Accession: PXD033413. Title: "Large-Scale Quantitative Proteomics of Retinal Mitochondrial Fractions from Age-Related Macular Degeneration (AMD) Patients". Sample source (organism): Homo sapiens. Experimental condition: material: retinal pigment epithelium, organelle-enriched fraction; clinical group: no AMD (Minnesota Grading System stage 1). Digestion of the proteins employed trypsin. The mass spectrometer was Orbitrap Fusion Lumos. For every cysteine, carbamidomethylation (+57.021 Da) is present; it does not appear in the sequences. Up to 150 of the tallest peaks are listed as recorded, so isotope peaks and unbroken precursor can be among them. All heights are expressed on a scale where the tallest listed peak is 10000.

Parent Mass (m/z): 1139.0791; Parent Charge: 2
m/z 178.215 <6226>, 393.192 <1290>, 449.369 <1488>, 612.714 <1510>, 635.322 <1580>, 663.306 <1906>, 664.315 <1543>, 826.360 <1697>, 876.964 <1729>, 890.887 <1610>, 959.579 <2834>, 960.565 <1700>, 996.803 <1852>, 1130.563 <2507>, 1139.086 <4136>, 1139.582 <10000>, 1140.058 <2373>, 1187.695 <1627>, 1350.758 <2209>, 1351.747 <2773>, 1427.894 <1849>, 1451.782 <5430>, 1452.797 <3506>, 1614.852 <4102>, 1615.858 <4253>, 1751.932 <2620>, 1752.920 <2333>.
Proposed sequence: APDELHYTYLDTFGRPVIVA (0.90)
Monoisotopic mass: 2276.1477 Da
Matched intensity: 65%
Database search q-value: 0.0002
Precursor neutral mass: 2276.144 Da
Cleavage: one end was not made by the enzyme
Annotation: 959.579 is y9 | 1187.695 is y11 | 1350.758 is y12 | 1451.782 is y13 | 1614.852 is y14 | 1751.932 is y15 | 663.306 is b6 | 826.360 is b7 | 635.322 is a6 | 1130.563 is precursor-NH3^2 | 1139.086 is precursor^2 | 664.315 is b6 isotope | 1139.582 is precursor^2 isotope | 1452.797 is y13 isotope | 1615.858 is y14 isotope